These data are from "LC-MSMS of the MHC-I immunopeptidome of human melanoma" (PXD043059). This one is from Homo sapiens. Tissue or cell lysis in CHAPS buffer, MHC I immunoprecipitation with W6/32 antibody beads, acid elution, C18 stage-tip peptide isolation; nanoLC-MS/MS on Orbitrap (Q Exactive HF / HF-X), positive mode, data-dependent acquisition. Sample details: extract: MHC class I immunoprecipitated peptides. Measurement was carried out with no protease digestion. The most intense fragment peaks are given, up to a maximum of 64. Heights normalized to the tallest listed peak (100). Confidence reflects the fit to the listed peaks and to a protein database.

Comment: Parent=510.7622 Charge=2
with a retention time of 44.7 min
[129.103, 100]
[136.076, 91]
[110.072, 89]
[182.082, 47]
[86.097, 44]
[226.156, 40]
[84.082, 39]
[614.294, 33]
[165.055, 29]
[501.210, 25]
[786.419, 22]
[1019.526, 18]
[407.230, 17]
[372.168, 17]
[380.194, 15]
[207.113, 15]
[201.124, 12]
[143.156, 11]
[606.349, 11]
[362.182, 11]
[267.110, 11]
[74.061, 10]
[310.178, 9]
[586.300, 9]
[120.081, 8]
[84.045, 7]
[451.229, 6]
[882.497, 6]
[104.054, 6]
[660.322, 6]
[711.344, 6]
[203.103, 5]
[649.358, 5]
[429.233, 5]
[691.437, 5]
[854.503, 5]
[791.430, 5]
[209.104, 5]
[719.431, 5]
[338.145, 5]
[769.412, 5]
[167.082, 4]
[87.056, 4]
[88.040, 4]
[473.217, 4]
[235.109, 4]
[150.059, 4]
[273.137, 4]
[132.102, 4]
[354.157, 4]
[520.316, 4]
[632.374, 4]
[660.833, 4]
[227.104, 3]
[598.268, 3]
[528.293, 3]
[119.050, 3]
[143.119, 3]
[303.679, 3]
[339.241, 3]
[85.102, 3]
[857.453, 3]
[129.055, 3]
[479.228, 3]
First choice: YAHELPKY [confident, 99%]
Monoisotopic mass: 1019.5076 Da
Mass error: +2.2 ppm
Share of listed intensity explained: 66%
Backbone bonds with an ion: 7 of 7
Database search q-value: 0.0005
Protein: Large ribosomal subunit protein uL18 (RPL5, P46777)
Location: 79-86
Protein's organism: Homo sapiens
Precursor neutral mass: 1019.510 Da
Fragment annotation: 84.045 [imm(E-18)], 84.082 [imm(K-17)], 86.097 [imm(L/I)], 110.072 [imm(H)], 136.076 [imm(Y)], 182.082 [y1], 207.113 [a2], 209.104 [AH internal], 226.156 [PK internal], 235.109 [b2], 267.110 [HE internal], 310.178 [y2], 338.145 [AHE internal], 339.241 [LPK internal], 354.157 [b3-18], 362.182 [HEL-18 internal], 372.168 [b3], 380.194 [HEL internal], 407.230 [y3], 429.233 [y7^2], 451.229 [AHEL internal], 473.217 [a4], 501.210 [b4], 520.316 [y4], 586.300 [a5], 614.294 [b5], 649.358 [y5], 711.344 [b6], 786.419 [y6], 857.453 [y7]